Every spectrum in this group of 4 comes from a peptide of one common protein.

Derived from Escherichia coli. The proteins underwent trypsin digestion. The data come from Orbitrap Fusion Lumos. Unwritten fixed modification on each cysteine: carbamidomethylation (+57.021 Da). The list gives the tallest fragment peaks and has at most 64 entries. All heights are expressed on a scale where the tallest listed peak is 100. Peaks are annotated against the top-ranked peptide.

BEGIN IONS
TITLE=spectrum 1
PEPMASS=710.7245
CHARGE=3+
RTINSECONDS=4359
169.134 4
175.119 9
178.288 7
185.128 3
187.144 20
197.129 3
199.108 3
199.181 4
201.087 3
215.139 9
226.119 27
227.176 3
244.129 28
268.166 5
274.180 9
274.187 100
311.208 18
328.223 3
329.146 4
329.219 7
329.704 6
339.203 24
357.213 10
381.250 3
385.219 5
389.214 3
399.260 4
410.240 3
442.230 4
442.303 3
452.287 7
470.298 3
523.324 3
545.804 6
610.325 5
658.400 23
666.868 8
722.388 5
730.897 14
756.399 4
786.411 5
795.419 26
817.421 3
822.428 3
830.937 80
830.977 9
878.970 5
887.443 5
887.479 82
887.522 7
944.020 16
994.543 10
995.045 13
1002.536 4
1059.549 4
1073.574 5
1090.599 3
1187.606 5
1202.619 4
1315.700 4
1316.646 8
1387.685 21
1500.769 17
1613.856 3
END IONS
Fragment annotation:
- 175.12: y1
- 185.13: internal-LA
- 187.14: internal-TI-CO
- 197.13: internal-TI-H2O
- 199.18: internal-IL-CO
- 201.09: internal-AE
- 215.14: internal-TI
- 226.12: b3-H2O
- 227.18: internal-IL
- 244.13: b3
- 274.19: y2
- 328.22: internal-TIL
- 329.15: internal-AEQ
- 329.22: a4
- 329.70: y5++
- 339.20: b4-H2O
- 357.21: b4
- 385.22: internal-DLR
- 389.21: y3
- 399.26: internal-ATIL
- 442.23: internal-LAEQ
- 442.30: a5
- 452.29: b5-H2O
- 470.30: b5
- 523.32: b6-H2O
- 545.80: y9++
- 610.33: y10++
- 658.40: y5
- 666.87: y11++
- 722.39: y12-NH3++
- 730.90: y12++
- 756.40: y6-NH3
- 786.41: y13-H2O++
- 795.42: y13++
- 822.43: y14-NH3++
- 830.94: y14++
- 878.97: y15-NH3++
- 887.48: y15++
- 944.02: y16++
- 994.54: y17++
- 995.05: y17++ isotope
- 1002.54: y8-NH3
- 1073.57: y9-NH3
- 1090.60: y9
- 1202.62: y10-NH3
- 1315.70: y11-NH3
Sequence: AATILAEQLEAFVDLRDVR
Confidence in the match: secure, 99%

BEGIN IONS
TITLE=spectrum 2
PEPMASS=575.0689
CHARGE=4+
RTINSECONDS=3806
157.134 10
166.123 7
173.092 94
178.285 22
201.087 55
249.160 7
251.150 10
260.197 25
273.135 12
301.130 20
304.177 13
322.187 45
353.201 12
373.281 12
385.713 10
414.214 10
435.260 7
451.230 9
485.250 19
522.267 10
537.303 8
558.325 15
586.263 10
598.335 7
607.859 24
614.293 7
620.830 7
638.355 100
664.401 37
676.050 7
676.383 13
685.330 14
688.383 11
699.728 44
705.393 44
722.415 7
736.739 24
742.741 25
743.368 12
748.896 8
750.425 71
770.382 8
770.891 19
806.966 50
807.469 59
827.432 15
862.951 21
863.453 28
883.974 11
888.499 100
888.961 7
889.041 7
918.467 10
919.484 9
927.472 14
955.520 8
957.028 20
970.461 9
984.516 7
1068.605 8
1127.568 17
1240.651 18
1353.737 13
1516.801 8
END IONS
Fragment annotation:
- 173.09: a2
- 201.09: b2
- 251.15: internal-IH
- 260.20: y2
- 273.14: internal-HY-CO
- 301.13: internal-HY
- 322.19: internal-AIH
- 373.28: y3
- 414.21: internal-IHY
- 451.23: internal-EAIH
- 485.25: internal-AIHY
- 522.27: b5
- 558.33: y9++
- 607.86: y10++
- 638.36: y16+++
- 664.40: y11++
- 676.05: y17+++
- 676.38: y17+++ isotope
- 685.33: b6
- 699.73: y18+++
- 742.74: y19+++
- 750.43: y13++
- 806.97: y14++
- 807.47: y14++ isotope
- 888.50: y15++
- 957.03: y16++
- 970.46: b9
Sequence: AEAIHYIGDLVQRTEVELLK
Confidence in the match: secure, 99%

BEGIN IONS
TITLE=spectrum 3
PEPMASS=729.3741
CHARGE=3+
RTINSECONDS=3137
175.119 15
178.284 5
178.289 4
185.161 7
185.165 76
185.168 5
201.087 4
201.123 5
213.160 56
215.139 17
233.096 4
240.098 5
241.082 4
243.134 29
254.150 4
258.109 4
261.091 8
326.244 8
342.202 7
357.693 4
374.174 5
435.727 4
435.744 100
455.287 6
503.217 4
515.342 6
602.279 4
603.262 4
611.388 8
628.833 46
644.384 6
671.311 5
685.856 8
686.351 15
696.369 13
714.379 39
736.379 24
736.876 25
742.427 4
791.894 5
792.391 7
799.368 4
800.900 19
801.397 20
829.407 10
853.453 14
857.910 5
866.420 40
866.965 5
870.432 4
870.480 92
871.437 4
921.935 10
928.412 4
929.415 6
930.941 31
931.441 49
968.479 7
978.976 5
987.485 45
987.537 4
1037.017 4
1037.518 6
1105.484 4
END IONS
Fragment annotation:
- 175.12: y1
- 185.17: a2
- 201.09: internal-EA
- 213.16: b2
- 215.14: internal-TI
- 233.10: internal-EM-CO
- 243.13: internal-IE
- 261.09: internal-EM
- 326.24: b3
- 342.20: internal-VIE
- 374.17: internal-IEM
- 435.74: y7++
- 455.29: b4
- 503.22: internal-IEME
- 515.34: y4
- 628.83: y11++
- 644.38: y5
- 685.86: y12++
- 696.37: internal-PEEAIR
- 736.38: y13++
- 736.88: y13++ isotope
- 791.89: y14-H2O++
- 792.39: y14-NH3++
- 800.90: y14++
- 801.40: y14++ isotope
- 853.45: y7-NH3
- 857.91: y15-NH3++
- 866.42: y15++
- 870.48: y7
- 921.94: y16-H2O++
- 930.94: y16++
- 931.44: y16++ isotope
- 968.48: y8-NH3
- 978.98: y17-NH3++
- 987.49: b9
- 1037.02: y18++
- 1037.52: y18++ isotope
Sequence: LVIEMETNGTIDPEEAIRR
Confidence in the match: secure, 99%

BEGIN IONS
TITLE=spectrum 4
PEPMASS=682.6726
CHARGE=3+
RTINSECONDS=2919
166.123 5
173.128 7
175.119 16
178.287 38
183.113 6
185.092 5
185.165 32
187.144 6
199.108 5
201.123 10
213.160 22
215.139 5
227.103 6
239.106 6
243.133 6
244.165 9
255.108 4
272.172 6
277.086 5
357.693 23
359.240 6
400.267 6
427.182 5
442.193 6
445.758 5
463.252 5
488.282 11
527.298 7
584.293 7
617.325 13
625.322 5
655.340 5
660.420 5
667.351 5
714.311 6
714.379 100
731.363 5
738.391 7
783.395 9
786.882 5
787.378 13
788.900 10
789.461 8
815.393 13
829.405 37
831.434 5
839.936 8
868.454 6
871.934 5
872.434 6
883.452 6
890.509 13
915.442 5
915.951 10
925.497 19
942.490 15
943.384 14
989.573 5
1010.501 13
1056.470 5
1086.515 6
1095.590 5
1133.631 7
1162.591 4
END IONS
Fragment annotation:
- 175.12: y1
- 185.17: a2
- 187.14: internal-TI-CO
- 199.11: internal-PE-CO
- 213.16: b2
- 215.14: internal-TI
- 227.10: internal-PE
- 243.13: internal-IE
- 277.09: internal-EM(ox)
- 357.69: y6++
- 359.24: y3
- 427.18: internal-PEEA
- 488.28: y4
- 617.33: y5
- 714.38: y6
- 731.36: b6
- 829.41: y7
- 942.49: y8
- 1086.52: b10-H2O
Sequence: LVIEM(ox)ETNGTIDPEEAIR
Confidence in the match: secure, 99%

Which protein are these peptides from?
DNA-directed RNA polymerase subunit alpha (rpoA, P0A7Z6).

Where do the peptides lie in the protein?
LVIEMETNGTIDPEEAIR (201-218), LVIEMETNGTIDPEEAIRR (201-219), AATILAEQLEAFVDLRDVR (220-238), AEAIHYIGDLVQRTEVELLK (272-291).

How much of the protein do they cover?
They cover 18% of the protein, 58 of its 329 residues.